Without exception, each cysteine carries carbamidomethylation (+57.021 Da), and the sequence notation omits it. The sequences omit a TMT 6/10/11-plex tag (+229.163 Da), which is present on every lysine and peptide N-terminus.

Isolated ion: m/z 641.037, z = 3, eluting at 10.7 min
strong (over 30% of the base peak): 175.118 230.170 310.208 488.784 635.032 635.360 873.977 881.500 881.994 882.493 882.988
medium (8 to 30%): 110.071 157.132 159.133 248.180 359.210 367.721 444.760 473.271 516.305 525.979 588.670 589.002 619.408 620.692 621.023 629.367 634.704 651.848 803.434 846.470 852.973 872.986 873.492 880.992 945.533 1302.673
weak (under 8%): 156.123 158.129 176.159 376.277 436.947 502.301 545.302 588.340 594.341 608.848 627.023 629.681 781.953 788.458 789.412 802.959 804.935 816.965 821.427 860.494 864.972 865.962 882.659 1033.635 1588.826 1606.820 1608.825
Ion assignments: 175.118 y1, 230.170 tag ion, 310.208 y3(2+), 359.210 b1, 367.721 y4(2+), 473.271 b4(2+), 488.784 y6(2+), 594.341 b6(2+), 619.408 y3, 635.032 precursor-18(3+), 635.360 precursor-17(3+), 651.848 b7(2+), 781.953 y9(2+), 945.533 b4, 1302.673 b7
Proposed peptide: ENKDLEDSKR, 0.95
Formula: C73[13C]12H144N19[15N]3O27; Intensity explained: 36%; Bonds covered: 5 of 9; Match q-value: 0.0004; Organism: Gallus gallus; Measured neutral mass: 1920.089 Da

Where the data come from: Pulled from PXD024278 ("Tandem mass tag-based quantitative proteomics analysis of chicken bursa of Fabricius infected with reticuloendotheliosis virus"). The sample analysed here came from Gallus gallus. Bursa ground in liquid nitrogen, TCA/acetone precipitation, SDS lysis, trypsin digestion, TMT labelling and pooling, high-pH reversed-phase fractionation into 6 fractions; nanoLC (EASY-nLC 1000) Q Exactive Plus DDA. For digestion, trypsin was used. Note that the data were acquired on Q Exactive Plus with HCD fragmentation.